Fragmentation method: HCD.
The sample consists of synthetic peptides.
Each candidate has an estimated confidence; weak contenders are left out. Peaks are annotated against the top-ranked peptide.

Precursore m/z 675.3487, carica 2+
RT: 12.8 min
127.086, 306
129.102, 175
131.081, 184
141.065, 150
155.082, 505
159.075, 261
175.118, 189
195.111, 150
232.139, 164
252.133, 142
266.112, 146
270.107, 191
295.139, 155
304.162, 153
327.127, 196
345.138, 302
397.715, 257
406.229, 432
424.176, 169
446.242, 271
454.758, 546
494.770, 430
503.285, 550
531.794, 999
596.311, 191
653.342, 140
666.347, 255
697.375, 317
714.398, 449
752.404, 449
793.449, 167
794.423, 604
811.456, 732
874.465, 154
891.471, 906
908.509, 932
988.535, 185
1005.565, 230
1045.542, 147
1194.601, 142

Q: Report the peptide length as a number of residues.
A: Length: 14 residues.

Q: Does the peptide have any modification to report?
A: The answer is no.

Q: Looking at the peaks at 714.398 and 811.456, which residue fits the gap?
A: Here the gap is 97.058, a match for proline (P) with its residue mass of 97.053.

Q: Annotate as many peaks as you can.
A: y1 +R (175.118), y2 +G (232.139), y7 (714.398), y8 +P (811.456), y8^2 (406.229), y9 +P (908.509), y9^2 (454.758), y10 +P (1005.565), y10^2 (503.285), y11^2 +G (531.794), y12^2 +E (596.311), b2 +GT (159.075), b4 +EG (345.138), y7-NH3 (697.375), y8-H2O (793.449), y8-NH3 (794.423), y8-NH3^2 (397.715), y9-NH3 (891.471), y9-NH3^2 (446.242), y10-NH3 (988.535), y10-NH3^2 (494.770), y11-NH3 (1045.542), b2-H2O (141.065), b3-H2O (270.107), b4-H2O (327.127), b5-H2O (424.176), a2 (131.081), p-H2O^2 (666.347), GP-CO internal (127.086), GP internal (155.082), PP internal (195.111), GPP internal (252.133)

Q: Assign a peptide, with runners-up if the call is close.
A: GTEGPPPPAASRGR
Estimated probability: 0.99

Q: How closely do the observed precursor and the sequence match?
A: The theoretical m/z is 675.3497, which gives an error of -1.4 ppm.

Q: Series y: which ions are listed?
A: y1, y2, y7, y8, y9, y10, y11 and y12.

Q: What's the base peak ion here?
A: For m/z 531.794, the assignment is y11^2: the last 11 residues (GPPPPAASRGR), charge 2+.